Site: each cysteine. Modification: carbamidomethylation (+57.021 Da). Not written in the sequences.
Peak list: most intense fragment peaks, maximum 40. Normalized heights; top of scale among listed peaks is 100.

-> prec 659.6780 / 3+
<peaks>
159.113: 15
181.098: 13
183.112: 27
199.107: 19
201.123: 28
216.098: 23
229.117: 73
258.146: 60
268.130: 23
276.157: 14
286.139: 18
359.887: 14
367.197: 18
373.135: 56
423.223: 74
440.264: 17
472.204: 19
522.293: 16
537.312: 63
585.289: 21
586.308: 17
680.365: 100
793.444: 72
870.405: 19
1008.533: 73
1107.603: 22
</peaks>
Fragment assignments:
- y2, 276.157
- y3, 423.223
- y4, 522.293
- y6, 680.365
- y7, 793.444
- y9, 1008.533
- y10, 1107.603
- b2, 229.117
- b6, 585.289
- b9, 870.405
- y2-H2O, 258.146
- a2, 201.123
- internal PT-H2O, 181.098
- internal PT, 199.107
- internal SQ, 216.098
- internal DAV, 286.139
- internal DADA, 373.135
Best hit: LDADAVSPTVSQLSAVFEK 99%
Mods: none
Precursor error: +1.0 ppm
Backbone bonds with an ion: 9 of 18
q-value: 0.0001
Source protein: Neurabin-2 (Ppp1r9b, Q6R891)
Residues: 199-217
Species: Mus musculus
Order not fixed by the main ion series: L1-D2, A3-V6, S7-T9, S11-Q12, S14-A15, E18-K19

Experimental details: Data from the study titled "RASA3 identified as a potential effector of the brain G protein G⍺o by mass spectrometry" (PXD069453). Sample from Mus musculus. The sample: material: whole brain lysate immunoprecipitate; treatment: control IgG IP; extract: gel plug in-gel tryptic digest. Protein cleavage by trypsin. The instrument in this experiment was Q Exactive Plus.